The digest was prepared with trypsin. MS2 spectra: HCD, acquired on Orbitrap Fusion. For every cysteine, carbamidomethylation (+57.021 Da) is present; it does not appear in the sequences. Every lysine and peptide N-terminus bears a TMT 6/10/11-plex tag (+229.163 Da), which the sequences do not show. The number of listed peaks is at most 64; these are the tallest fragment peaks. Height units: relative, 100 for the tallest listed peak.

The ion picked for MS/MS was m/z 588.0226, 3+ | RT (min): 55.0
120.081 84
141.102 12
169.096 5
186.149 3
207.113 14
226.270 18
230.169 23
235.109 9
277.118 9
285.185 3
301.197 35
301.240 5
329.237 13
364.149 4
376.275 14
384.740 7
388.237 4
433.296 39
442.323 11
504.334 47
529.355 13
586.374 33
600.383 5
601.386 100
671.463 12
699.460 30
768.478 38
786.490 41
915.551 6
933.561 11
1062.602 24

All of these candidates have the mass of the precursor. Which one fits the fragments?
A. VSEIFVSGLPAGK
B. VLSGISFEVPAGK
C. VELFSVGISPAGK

It is B, VLSGISFEVPAGK.

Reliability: 99%
Fragment assignments: 601.386 = y4, 120.081 = immonium F, 504.334 = y3, 786.490 = b6, 433.296 = y2, 768.478 = b6-18, 301.197 = y4^2+, 586.374 = b4, 699.460 = b5, 1062.602 = b8, 230.169 = cleaved tag, 376.275 = y1, 207.113 = int(SF-28), 529.355 = b3, 329.237 = b1, 141.102 = int(PA-28), 671.463 = a5, 442.323 = b2, 933.561 = b7, 235.109 = int(SF), 277.118 = int(FE), 915.551 = b7-18, 169.096 = int(PA), 301.240 = a1, 364.149 = int(SFE)